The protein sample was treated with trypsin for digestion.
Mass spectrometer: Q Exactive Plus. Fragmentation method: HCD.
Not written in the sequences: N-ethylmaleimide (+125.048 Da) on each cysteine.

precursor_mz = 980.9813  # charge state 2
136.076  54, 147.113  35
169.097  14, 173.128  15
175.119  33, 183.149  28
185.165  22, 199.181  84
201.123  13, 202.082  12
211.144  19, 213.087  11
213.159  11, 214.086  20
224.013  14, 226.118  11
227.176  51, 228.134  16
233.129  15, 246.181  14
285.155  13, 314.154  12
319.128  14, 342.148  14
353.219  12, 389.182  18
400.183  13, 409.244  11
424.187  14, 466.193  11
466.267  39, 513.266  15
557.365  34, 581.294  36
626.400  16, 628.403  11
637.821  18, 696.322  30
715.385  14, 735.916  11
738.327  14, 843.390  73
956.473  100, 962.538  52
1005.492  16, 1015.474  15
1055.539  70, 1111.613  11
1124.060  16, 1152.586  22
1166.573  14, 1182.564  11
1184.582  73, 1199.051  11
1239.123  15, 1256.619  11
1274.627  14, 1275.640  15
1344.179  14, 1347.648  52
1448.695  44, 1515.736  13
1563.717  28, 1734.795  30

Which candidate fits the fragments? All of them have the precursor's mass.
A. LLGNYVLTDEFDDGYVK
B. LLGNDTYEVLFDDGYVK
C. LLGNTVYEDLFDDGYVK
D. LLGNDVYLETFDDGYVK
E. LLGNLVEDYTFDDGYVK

Final answer: B, LLGNDTYEVLFDDGYVK. Compare the matched b and y ions: 10 for A, 17 for B, 12 for C, 12 for D and 10 for E.

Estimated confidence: confident
Explained peaks:
147.113,y1
246.181,y2
409.244,y3
466.267,y4
581.294,y5
696.322,y6
843.390,y7
956.473,y8
1055.539,y9
1184.582,y10
1347.648,y11
1448.695,y12
1563.717,y13
1734.795,y15
227.176,b2
513.266,b5
1005.492,b9
1166.573,y10-H2O
199.181,a2
185.165,internal VL-CO
213.159,internal VL
285.155,internal LGN
400.183,internal LGND
136.076,immonium Y